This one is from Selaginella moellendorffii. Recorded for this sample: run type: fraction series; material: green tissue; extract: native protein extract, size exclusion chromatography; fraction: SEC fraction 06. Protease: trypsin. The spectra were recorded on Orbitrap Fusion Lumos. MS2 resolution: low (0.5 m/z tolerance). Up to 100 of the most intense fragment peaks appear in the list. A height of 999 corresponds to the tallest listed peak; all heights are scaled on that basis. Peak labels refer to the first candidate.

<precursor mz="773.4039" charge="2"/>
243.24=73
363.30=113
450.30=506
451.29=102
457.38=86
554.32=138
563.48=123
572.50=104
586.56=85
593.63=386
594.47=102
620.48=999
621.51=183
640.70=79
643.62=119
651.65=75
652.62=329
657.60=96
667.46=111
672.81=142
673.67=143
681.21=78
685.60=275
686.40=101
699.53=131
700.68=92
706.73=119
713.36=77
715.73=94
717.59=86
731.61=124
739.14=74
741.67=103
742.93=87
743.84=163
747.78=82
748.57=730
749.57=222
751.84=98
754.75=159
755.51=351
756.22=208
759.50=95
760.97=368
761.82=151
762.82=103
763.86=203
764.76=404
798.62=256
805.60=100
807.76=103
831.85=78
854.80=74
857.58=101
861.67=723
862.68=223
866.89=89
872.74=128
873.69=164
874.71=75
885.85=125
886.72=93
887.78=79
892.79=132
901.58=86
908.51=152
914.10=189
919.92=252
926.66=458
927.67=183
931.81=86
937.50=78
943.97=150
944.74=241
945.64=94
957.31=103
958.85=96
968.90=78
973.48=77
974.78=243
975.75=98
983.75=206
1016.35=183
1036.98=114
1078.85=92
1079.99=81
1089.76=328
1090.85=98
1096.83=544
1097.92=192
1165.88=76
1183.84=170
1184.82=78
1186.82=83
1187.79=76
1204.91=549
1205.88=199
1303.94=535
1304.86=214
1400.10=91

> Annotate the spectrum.
363.30	y3 +SEK
450.30	y4 +S
563.48	y5 +L
620.48	y6 +G
748.57	y7 +Q
861.67	y8 +L
974.78	y9 +L
1089.76	y10 +D
1204.91	y11 +D
1303.94	y12 +V
652.62	y12++
243.24	b2 +LE
457.38	b4 +VD
572.50	b5 +D
685.60	b6 +L
798.62	b7 +L
926.66	b8 +Q
983.75	b9 +G
1096.83	b10 +L
1183.84	b11 +S
1186.82	y11-H2O
667.46	b6-H2O
1078.85	b10-H2O
1165.88	b11-H2O
657.60	a6
764.76	precursor-H2O++
451.29	y4 M+1
621.51	y6 M+1
749.57	y7 M+1
862.68	y8 M+1
927.67	b8 M+1
975.75	y9 M+1
1090.85	y10 M+1
1097.92	b10 M+1
1184.82	b11 M+1
1205.88	y11 M+1
1304.86	y12 M+1

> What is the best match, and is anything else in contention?
1. LEVDDLLQGLSSEK (confidence 0.99)

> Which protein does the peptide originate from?
SLH domain-containing protein (SELMODRAFT_74805, D8QMI3), residues 344 to 357.

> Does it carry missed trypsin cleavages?
Zero.